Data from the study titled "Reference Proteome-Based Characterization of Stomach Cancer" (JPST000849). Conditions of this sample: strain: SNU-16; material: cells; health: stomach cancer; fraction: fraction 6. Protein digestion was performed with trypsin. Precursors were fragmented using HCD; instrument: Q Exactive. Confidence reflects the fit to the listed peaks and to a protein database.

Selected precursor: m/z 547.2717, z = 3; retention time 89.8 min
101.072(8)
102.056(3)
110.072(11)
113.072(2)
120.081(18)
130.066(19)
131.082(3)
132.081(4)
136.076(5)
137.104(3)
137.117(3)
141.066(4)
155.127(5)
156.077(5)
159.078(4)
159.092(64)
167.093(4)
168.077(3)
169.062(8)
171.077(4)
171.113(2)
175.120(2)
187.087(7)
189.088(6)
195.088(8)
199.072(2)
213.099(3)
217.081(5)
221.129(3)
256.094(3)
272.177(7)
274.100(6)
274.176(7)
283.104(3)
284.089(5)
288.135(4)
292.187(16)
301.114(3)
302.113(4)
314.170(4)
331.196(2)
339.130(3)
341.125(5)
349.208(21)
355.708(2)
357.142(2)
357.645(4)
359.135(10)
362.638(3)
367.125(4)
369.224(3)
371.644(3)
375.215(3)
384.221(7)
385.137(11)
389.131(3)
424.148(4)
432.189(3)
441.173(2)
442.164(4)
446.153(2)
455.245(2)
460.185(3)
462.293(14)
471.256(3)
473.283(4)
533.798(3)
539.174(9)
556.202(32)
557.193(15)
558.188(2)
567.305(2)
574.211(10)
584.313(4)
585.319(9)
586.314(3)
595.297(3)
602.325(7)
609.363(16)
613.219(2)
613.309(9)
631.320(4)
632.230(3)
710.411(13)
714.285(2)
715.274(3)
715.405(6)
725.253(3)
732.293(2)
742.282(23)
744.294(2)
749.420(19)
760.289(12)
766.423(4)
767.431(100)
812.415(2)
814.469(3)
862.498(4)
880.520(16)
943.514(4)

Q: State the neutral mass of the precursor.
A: 1638.793 Da, calculated as (m/z − 1.00728) × 3.

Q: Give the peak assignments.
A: 155.127 is y1 +K[Label:13C(6)15N(2)] | 292.187 is y2 +H | 349.208 is y3 +G | 462.293 is y4 +L | 609.363 is y5 +F | 710.411 is y6 +T | 355.708 is y6²⁺ | 767.431 is y7 +G | 384.221 is y7²⁺ | 880.520 is y8 +I | 533.798 is y9²⁺ +W | 301.114 is b3 +QGD | 574.211 is b6 +TGD | 760.289 is b7 +W | 137.117 is y1-H2O | 274.176 is y2-H2O | 331.196 is y3-H2O | 749.420 is y7-H2O | 375.215 is y7-H2O²⁺ | 862.498 is y8-H2O | 168.077 is b2-H2O | 169.062 is b2-NH3 | 283.104 is b3-H2O | 284.089 is b3-NH3 | 385.137 is b4-NH3 | 441.173 is b5-H2O | 442.164 is b5-NH3 | 556.202 is b6-H2O | 557.193 is b6-NH3 | 742.282 is b7-H2O | 101.072 is a1 | 732.293 is a7 | 131.082 is int TG-CO | 141.066 is int TG-H2O | 159.078 is int TG | 167.093 is int GH-CO | 171.113 is int IG | 189.088 is int DT-CO | 195.088 is int GH | 199.072 is int DT-H2O | 217.081 is int DT | 302.113 is int DW | 359.135 is int GDW | 389.131 is int DTGD | 460.185 is int TGDW | 110.072 is immonium H | 120.081 is immonium F | 159.092 is immonium W

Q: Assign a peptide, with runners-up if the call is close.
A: QGDTGDWIGTFLGHK[Label:13C(6)15N(2)] (prob. 0.99)